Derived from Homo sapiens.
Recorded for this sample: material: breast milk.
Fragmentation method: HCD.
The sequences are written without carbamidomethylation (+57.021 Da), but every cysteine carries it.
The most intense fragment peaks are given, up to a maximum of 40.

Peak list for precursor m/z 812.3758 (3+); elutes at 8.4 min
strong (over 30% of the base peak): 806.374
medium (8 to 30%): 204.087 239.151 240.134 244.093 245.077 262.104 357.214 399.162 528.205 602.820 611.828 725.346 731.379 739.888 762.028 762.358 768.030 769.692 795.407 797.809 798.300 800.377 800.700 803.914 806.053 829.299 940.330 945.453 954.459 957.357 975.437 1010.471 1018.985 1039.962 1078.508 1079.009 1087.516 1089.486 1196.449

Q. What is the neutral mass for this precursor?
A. M = (m/z − 1.00728) × 3 = 2434.106 Da.

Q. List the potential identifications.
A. Q(+0.98)KVEKVKHEDQQQGEDEHQD
Match confidence: 99%

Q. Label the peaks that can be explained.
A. 240.13 is b2-H2O | 244.09 is y2-H2O | 245.08 is y2-NH3 | 262.10 is y2 | 357.21 is b3 | 399.16 is y3 | 528.21 is y4 | 602.82 is b10-H2O++ | 611.83 is b10++ | 731.38 is b12-NH3++ | 739.89 is b12++ | 795.41 is b13-NH3++ | 797.81 is y13++ | 803.91 is b13++ | 806.37 is parent-H2O+++ | 829.30 is y7 | 940.33 is y8-NH3 | 945.45 is b16-H2O++ | 954.46 is b16++ | 957.36 is y8 | 975.44 is y16++ | 1010.47 is b17-NH3++ | 1018.99 is b17++ | 1039.96 is y17++ | 1078.51 is b18-H2O++ | 1079.01 is b18-NH3++ | 1087.52 is b18++ | 1089.49 is y18++ | 1196.45 is y10-NH3

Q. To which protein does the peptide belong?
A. Beta-casein (CSN2, P05814), residues 34 to 53.

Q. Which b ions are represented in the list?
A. b3, b10, b12, b13, b16, b17 and b18.

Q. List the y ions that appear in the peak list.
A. y2, y3, y4, y7, y8, y13, y16, y17 and y18.